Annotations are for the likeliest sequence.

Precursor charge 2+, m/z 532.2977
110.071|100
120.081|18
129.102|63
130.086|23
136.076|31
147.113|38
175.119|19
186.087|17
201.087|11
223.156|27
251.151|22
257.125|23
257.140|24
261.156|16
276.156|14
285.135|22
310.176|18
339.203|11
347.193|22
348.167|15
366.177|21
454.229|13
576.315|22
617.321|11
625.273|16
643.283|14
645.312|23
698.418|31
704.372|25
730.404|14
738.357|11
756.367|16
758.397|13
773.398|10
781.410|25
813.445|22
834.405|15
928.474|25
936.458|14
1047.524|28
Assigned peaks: 147.113 y1, 261.156 y2, 698.418 y6, 813.445 y7, 251.151 b2, 366.177 b3, 576.315 b5, 704.372 b6, 129.102 y1-H2O, 130.086 y1-NH3, 348.167 b3-H2O, 223.156 a2, 339.203 int(PIQ), 454.229 int(DPIQ), 110.071 immonium H
Suggested sequence: HLDPIQVNK (very strong)
Calculated monoisotopic mass: 1062.5822 Da
Share of listed intensity explained: 50%
Cleavages seen: 6 of 8
Termini: one end was not made by the enzyme
Residues the ladder does not order: H1-L2, P4-I5

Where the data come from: Proteolysis: trypsin. MS used: Orbitrap Exploris 480.